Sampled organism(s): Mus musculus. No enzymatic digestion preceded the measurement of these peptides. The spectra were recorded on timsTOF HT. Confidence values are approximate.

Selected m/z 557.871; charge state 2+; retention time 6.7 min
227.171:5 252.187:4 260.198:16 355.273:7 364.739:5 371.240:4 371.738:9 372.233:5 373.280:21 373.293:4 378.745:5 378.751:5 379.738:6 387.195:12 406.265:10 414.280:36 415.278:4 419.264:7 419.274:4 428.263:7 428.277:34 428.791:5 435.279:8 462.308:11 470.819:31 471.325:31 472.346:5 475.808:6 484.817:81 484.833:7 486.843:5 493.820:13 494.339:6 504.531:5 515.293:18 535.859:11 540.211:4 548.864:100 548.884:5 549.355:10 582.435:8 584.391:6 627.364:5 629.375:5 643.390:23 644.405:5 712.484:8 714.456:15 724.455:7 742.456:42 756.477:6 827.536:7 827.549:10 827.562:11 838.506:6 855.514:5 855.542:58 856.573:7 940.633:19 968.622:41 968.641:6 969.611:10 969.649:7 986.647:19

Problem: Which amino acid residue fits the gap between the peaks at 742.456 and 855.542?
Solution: The gap amounts to 113.086; the matching residue is leucine or isoleucine (L/I) at residue mass 113.084.

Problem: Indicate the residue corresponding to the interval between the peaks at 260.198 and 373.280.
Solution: The gap comes to 113.082. The residue that fits is leucine or isoleucine (L/I), residue mass 113.084.

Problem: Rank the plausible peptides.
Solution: (ac)-TSRKKVLLK (confidence 99%)

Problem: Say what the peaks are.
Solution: 260.198 = y_2; 355.273 = y_3-H2O; 371.738 = b_6++; 372.233 = internal SRK; 373.280 = y_3; 387.195 = b_3; 419.274 = b_7-H2O++; 428.277 = b_7++; 472.346 = y_4; 475.808 = b_8-H2O++; 484.817 = b_8++; 515.293 = b_4; 548.864 = precursor-H2O++; 549.355 = precursor-NH3++; 643.390 = b_5; 724.455 = b_6-H2O; 742.456 = b_6; 827.549 = a_7; 838.506 = b_7-NH3; 855.542 = b_7; 940.633 = a_8; 968.622 = b_8

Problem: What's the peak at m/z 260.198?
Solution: The peak at m/z 260.198 comes from y_2, that is, the last 2 residues (LK), charge 1+.